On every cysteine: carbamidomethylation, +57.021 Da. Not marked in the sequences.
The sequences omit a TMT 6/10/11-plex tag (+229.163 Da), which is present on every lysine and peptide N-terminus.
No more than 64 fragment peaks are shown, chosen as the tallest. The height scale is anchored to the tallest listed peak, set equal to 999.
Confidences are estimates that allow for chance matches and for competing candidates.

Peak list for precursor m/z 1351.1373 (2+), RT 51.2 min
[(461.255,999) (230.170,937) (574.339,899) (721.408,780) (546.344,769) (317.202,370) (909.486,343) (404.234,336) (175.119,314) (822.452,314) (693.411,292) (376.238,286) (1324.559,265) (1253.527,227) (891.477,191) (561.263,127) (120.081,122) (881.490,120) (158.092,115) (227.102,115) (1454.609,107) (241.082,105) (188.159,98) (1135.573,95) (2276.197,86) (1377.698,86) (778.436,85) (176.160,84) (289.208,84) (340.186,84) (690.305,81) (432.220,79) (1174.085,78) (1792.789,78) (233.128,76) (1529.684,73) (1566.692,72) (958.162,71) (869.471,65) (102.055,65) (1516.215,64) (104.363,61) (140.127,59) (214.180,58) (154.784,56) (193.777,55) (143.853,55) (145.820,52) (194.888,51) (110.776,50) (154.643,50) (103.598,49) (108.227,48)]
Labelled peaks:
102.06	E immonium
120.08	F immonium
158.09	y1-NH3
175.12	y1
227.10	int(PE)
230.17	intact tag
289.21	a1
317.20	b1
340.19	int(PEI)
376.24	a2
404.23	b2
432.22	y3
461.26	b3
546.34	a4
561.26	y4
574.34	b4
690.31	y5
693.41	a5
721.41	b5
822.45	b6
881.49	a7
891.48	b7-H2O
909.49	b7
1135.57	b9
1253.53	y10
1324.56	y11
1377.70	b11
1566.69	y13
1792.79	y15
Putative peptide: SSGLFTSPEIEAPYSSEEEQER, 99%
Modified residues: only the fixed ones
Chemical formula: C113[13C]4H178N27[15N]O45
Calculated mass: 2700.2605 Da
Bonds covered: 14 of 21
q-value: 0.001
Protein: Vacuolar fusion protein MON1 homolog A (Mon1a, Q6PDG8)
Protein positions: 455-476
Taxon: Mus musculus
Observed mass: 2700.260 Da
Order not shown by the fragments: P8-E9, I10-E11, P13-E17, Q20-E21

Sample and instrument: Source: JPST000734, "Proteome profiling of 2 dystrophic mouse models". The biological source of the sample is Mus musculus. Sample conditions: strain: C57BL/6 background; material: tibialis anterior muscle; health: mixed: healthy and Duchenne muscular dystrophy models; time: 16 weeks of age; multiplexed genotypes: wild type, mdx, mdx52 (3 mice each); fraction: IEF fraction 13. Peptides were produced with trypsin as the protease. Spectra from Q Exactive, fragmentation method HCD.